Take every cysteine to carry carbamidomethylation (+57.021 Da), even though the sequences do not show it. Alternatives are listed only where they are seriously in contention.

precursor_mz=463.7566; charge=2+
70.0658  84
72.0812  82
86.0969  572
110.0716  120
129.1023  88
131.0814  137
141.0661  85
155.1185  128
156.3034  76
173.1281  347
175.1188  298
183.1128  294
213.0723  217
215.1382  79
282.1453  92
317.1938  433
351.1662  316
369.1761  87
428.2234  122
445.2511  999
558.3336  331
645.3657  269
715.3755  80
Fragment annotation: [(175.1188, "y1"), (317.1938, "y3"), (445.2511, "y4"), (558.3336, "y5"), (645.3657, "y6"), (282.1453, "b3"), (369.1761, "b4"), (428.2234, "y4-17"), (351.1662, "b4-18"), (183.1128, "a2"), (72.0812, "imm V"), (86.0969, "imm L/I")]
ID: [Gln->pyro-Glu]-QVASIQAAR (99%)
Modifications: cyclisation to pyroglutamate on the N-terminus | Chemical formula: C39H67N13O13 | Calculated monoisotopic mass: 925.4981 Da | Precursor mass error: +0.6 ppm | Intensity explained: 73% | Cleavages seen: 5 of 8 | Protein match: 50S ribosomal protein L9 (rplI, A0ACD4B6M7)

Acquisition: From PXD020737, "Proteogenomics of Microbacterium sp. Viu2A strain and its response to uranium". Sample species: Microbacterium sp. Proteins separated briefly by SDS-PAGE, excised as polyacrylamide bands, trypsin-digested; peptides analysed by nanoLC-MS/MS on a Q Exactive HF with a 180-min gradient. Digestion of the proteins employed trypsin. The instrument used was Q Exactive HF.